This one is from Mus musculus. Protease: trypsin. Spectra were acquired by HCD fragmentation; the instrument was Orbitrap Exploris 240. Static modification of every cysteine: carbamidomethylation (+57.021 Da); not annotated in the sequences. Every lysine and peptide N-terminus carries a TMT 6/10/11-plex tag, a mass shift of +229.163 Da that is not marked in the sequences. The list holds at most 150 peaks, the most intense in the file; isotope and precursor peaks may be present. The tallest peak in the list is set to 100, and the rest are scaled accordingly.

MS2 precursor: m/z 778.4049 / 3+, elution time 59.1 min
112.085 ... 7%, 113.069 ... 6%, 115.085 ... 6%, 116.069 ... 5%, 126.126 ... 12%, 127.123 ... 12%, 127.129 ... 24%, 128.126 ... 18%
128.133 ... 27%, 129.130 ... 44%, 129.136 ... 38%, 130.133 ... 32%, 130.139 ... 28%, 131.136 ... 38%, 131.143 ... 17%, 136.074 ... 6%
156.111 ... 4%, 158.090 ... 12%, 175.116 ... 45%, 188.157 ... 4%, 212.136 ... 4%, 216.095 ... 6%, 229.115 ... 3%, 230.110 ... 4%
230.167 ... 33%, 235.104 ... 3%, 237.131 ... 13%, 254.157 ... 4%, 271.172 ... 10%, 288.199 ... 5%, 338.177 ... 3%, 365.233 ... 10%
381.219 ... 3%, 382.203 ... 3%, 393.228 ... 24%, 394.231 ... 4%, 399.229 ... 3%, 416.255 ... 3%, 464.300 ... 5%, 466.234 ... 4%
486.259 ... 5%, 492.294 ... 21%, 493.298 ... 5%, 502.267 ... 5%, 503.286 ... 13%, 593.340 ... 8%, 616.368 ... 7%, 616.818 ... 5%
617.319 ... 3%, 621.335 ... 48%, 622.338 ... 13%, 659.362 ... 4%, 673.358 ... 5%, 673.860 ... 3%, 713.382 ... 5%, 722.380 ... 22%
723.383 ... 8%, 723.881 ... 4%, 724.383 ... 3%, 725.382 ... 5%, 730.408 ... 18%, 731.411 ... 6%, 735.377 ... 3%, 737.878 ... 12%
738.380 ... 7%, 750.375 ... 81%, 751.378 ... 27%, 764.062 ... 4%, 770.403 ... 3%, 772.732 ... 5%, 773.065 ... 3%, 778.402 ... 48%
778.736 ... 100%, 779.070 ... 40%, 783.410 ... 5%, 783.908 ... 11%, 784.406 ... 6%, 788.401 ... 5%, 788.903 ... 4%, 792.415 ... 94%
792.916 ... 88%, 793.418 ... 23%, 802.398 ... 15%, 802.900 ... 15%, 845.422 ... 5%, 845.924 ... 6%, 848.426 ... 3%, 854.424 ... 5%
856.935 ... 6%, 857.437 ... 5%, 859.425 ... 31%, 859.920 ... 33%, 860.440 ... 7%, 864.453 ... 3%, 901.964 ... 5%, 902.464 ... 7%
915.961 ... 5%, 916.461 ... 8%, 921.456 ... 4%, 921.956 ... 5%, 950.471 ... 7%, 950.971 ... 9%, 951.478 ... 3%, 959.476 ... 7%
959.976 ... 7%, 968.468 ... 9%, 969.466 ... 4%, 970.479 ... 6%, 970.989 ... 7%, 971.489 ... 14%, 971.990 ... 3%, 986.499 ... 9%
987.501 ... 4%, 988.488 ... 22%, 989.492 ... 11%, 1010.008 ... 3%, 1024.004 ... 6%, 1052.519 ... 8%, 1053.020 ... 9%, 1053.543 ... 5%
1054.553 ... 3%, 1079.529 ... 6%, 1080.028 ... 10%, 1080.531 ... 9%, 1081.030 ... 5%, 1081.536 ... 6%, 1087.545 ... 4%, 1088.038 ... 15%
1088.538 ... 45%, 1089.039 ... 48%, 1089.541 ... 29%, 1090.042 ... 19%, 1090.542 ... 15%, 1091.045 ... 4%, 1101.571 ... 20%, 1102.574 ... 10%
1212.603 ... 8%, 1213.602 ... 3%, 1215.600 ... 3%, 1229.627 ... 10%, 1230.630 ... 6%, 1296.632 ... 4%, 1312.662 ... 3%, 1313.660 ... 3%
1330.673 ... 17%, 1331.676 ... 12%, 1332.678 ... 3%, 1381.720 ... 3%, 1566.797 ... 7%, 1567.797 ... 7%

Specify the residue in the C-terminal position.
R, that is, arginine.

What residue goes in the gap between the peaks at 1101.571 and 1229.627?
With a residue mass of 128.059, glutamine (Q) matches the gap of 128.056.

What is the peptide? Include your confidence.
#1 YVEEPRTQLEENISQLR	0.99

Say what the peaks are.
112.09  R-NH3 immonium
126.13  reporter ion
127.12  reporter ion
127.13  reporter ion
128.13  reporter ion
128.13  reporter ion
129.13  reporter ion
129.14  reporter ion
130.13  reporter ion
130.14  reporter ion
131.14  reporter ion
131.14  reporter ion
136.07  Y immonium
158.09  y1-NH3
175.12  y1
216.10  int. SQ
229.12  int. VE
230.11  int. TQ
230.17  intact tag
254.16  int. PR
271.17  y2-NH3
288.20  y2
365.23  a1
393.23  b1
394.23  b1 M+1
399.23  y3-NH3
416.26  y3
464.30  a2
486.26  y4-NH3
492.29  b2
493.30  b2 M+1
502.27  b6++
503.29  y4
593.34  a3
616.37  y5
616.82  b8++
617.32  b8++ M+1
621.34  b3
622.34  b3 M+1
673.36  b9++
673.86  b9++ M+1
713.38  y6-NH3
722.38  a4
723.38  a4 M+1
724.38  a4 M+2
725.38  int. PRTQLE
730.41  y6
731.41  y6 M+1
735.38  y12-NH3++
737.88  b10++
738.38  b10++ M+1
750.38  b4
751.38  b4 M+1
772.73  p-NH3+++
773.07  p-NH3+++ M+1
778.40  p+++
778.74  p+++ M+1
779.07  p+++ M+2
783.41  y13-H2O++
783.91  y13-NH3++
784.41  y13-NH3++ M+1
792.42  y13++
792.92  y13++ M+1
793.42  y13++ M+2
802.40  b11++
802.90  b11++ M+1
848.43  y14-NH3++
856.94  y14++
857.44  y14++ M+1
859.43  b12++
859.92  b12++ M+1
915.96  b13++
916.46  b13++ M+1
921.46  y15++
921.96  y15++ M+1
950.47  b14-H2O++
950.97  b14-H2O++ M+1
951.48  b14-H2O++ M+2
959.48  b14++
959.98  b14++ M+1
970.48  y8-H2O
986.50  b6-NH3
987.50  b6-NH3 M+1
988.49  y8
989.49  y8 M+1
1087.55  b7-NH3
1101.57  y9
1102.57  y9 M+1
1212.60  y10-NH3
1213.60  y10-NH3 M+1
1215.60  b8-NH3
1229.63  y10
1230.63  y10 M+1
1312.66  y11-H2O
1313.66  y11-NH3
1330.67  y11
1331.68  y11 M+1
1332.68  y11 M+2
1566.80  y13-NH3
1567.80  y13-NH3 M+1